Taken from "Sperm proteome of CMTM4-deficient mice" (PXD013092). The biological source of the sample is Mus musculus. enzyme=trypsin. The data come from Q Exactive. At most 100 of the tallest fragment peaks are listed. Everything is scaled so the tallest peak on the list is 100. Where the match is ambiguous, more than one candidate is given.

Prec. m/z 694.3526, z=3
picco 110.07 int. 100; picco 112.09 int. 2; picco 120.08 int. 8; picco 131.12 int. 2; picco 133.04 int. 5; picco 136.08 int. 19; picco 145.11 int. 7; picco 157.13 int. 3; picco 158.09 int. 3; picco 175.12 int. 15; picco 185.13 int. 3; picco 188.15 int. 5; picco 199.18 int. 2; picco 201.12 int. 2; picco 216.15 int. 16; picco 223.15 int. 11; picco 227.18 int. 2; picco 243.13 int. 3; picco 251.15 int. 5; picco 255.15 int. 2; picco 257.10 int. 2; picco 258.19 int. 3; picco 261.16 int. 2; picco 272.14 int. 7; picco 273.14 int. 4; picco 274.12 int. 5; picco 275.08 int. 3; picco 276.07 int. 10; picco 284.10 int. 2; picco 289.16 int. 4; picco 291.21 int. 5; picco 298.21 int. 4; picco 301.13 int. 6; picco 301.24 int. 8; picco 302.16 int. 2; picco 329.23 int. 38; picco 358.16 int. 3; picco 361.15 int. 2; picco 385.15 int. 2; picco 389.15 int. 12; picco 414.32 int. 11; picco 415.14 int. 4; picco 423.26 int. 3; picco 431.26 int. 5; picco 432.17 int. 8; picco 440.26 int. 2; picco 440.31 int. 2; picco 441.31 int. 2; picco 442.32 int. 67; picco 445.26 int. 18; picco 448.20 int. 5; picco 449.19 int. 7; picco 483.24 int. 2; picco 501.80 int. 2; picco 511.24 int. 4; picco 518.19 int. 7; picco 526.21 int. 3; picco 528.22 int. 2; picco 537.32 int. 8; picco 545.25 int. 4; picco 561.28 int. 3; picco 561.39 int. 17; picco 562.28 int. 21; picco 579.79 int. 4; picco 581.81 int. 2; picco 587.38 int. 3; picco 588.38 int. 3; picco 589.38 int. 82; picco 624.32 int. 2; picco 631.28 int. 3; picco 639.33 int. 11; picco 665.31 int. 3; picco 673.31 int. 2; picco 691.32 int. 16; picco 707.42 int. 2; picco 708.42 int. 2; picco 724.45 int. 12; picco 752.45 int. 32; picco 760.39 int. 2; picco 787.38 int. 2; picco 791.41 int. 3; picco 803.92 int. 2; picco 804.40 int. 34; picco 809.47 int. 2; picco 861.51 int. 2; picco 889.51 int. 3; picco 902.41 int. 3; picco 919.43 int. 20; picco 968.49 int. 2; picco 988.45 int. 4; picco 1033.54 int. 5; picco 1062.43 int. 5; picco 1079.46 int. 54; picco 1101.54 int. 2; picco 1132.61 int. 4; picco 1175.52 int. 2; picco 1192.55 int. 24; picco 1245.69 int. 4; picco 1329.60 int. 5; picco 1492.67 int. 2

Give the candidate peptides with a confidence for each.
[iTRAQ4plex]-AIIFYHIC[Carbamidomethyl]DIELC[Carbamidomethyl]NR
Conf.: confident

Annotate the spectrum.
m/z 175.12: y1
m/z 289.16: y2
m/z 449.19: y3
m/z 562.28: y4
m/z 691.32: y5
m/z 804.40: y6
m/z 919.43: y7
m/z 1079.46: y8
m/z 1192.55: y9
m/z 1329.60: y10
m/z 665.31: y10(2+)
m/z 1492.67: y11
m/z 216.15: b1
m/z 329.23: b2
m/z 442.32: b3
m/z 589.38: b4
m/z 752.45: b5
m/z 889.51: b6
m/z 445.26: b6(2+)
m/z 501.80: b7(2+)
m/z 581.81: b8(2+)
m/z 639.33: b9(2+)
m/z 760.39: b11(2+)
m/z 158.09: y1-NH3
m/z 272.14: y2-NH3
m/z 432.17: y3-NH3
m/z 545.25: y4-NH3
m/z 673.31: y5-H2O
m/z 787.38: y6-NH3
m/z 902.41: y7-NH3
m/z 1062.43: y8-NH3
m/z 1175.52: y9-NH3
m/z 188.15: a1
m/z 301.24: a2
m/z 414.32: a3
m/z 561.39: a4
m/z 724.45: a5
m/z 861.51: a6
m/z 199.18: internal II-CO
m/z 223.15: internal HI-CO
m/z 227.18: internal II
m/z 243.13: internal IE
m/z 251.15: internal HI
m/z 261.16: internal IF
m/z 273.14: internal YH-CO
m/z 274.12: internal IC[Carbamidomethyl]
m/z 275.08: internal C[Carbamidomethyl]N
m/z 276.07: internal C[Carbamidomethyl]D
m/z 301.13: internal YH
m/z 358.16: internal DIE
m/z 389.15: internal IC[Carbamidomethyl]D
m/z 448.20: internal FYH
m/z 518.19: internal C[Carbamidomethyl]DIE
m/z 526.21: internal HIC[Carbamidomethyl]D
m/z 561.28: internal IFYH
m/z 110.07: imm. H
m/z 112.09: imm. R-NH3
m/z 120.08: imm. F
m/z 133.04: imm. C(cam)
m/z 136.08: imm. Y
m/z 145.11: whole tag

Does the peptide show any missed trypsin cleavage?
Missed cleavages: none.

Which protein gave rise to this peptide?
Predicted gene 1096 (Gm1096, A0ABA7IXB7), residues 102 to 116.

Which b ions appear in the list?
b1, b2, b3, b4, b5, b6, b7, b8, b9 and b11.

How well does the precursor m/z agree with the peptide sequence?
The expected m/z is 694.3525, making the error +0.2 ppm.